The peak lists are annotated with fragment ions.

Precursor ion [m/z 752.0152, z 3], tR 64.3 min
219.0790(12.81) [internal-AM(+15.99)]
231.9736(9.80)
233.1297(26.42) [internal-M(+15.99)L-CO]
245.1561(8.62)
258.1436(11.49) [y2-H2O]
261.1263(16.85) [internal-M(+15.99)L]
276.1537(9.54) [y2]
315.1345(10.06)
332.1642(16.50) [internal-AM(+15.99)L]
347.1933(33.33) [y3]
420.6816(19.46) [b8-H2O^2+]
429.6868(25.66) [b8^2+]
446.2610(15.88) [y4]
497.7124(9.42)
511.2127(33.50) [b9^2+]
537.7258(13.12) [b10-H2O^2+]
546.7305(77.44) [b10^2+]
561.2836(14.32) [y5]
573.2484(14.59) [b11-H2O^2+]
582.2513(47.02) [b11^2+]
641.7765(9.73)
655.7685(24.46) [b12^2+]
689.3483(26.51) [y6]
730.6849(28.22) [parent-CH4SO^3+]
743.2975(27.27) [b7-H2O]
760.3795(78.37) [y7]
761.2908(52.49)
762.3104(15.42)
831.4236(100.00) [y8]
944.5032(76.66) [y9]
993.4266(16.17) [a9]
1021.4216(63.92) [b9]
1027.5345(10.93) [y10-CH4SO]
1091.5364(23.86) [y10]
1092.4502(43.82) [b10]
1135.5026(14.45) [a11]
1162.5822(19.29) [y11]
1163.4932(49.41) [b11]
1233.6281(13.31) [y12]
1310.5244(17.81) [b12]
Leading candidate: ADRDESSPYAAM(+15.99)LAAQDVAEK
Match probability: 99%
Other possibilities: n/a
PTMs: oxidation on M12
Calculated monoisotopic mass: 2253.0219 Da
Mass error: +0.8 ppm
Bond coverage: 12 of 20
Protein's organism: Hypsibius exemplaris
Precursor neutral mass: 2253.024 Da

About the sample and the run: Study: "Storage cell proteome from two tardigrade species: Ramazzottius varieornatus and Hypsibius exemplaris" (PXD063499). The study covers Ramazzottius varieornatus and Hypsibius exemplaris. Sample details: material: storage cells; treatment: starved 48 h. The proteins were cleaved with trypsin. The peptide ions were fragmented by HCD; the mass spectrometer was Orbitrap Exploris 480.